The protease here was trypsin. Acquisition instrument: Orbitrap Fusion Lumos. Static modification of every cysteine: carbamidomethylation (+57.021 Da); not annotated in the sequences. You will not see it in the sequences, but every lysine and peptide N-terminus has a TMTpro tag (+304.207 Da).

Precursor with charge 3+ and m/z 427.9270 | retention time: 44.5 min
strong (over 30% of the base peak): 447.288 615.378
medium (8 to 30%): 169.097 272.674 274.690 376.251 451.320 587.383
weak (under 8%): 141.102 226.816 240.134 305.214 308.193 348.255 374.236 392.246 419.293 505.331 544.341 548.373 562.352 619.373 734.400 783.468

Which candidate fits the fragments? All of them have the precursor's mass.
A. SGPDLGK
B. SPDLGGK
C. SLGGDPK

SLGGDPK, choice C.

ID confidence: 99%
Identified fragments: y2^2 at 274.690 | tag ion at 305.214 | b1 at 392.246 | y1 at 451.320 | b2 at 505.331 | b3-H2O at 544.341 | y2 at 548.373 | b3 at 562.352 | b4 at 619.373 | b5 at 734.400